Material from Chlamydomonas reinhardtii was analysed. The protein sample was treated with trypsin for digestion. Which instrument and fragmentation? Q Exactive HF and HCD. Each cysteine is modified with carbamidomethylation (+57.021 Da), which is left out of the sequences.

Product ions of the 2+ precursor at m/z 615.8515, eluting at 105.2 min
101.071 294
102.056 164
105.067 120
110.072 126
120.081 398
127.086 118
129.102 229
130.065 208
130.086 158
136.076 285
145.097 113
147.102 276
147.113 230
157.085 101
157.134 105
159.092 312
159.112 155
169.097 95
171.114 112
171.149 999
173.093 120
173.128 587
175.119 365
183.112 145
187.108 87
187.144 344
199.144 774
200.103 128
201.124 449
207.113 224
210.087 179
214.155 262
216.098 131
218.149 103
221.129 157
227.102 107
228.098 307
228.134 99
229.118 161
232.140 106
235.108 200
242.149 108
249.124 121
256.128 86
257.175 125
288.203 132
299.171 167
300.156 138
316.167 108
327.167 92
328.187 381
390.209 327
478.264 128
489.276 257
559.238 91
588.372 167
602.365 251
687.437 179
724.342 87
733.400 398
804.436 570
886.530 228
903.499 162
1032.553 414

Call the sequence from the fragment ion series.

Precursor neutral mass is 1229.688 Da (m/z 615.8515, charge state 2+).

y ions read from the C-terminal end; the starting point is water plus a proton (19.018):
y1 175.119: +156.101 = R
y ion 390.209: +215.090 = a gap consistent with N + T, or Q + S
y ion 489.276: +99.067 = V
y ion 602.365: +113.089 = L/I
y ion 733.400: +131.035 = M
y ion 804.436: +71.036 = A
y ion 903.499: +99.063 = V
y ion 1032.553: +129.054 = E
From the final y ion to the full peptide (MH+): 198.14 = possibly V + V

b series | from N-terminus | start H+ (1.007):
b2 199.144: +198.137 = possibly V + V
b3 328.187: +129.043 = E

From these steps alone: [198.137 Da]EVAMLV[215.090 Da]R. Leu and Ile weigh the same, so both are written L.

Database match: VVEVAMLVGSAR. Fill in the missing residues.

VV weighs 198.137, for the gap of 198.137.
GSA weighs 215.091, for the gap of 215.090.
Total: 1229.680 Da calculated, 1229.688 Da from the precursor.

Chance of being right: 0.99
Matched peaks: 175.119: y(1), 390.209: y(4), 489.276: y(5), 602.365: y(6), 733.400: y(7), 804.436: y(8), 903.499: y(9), 1032.553: y(10), 199.144: b(2), 328.187: b(3), 316.167: y(3)-NH3, 171.149: a(2), 216.098: int(GSA), 300.156: int(EVA), 102.056: immonium E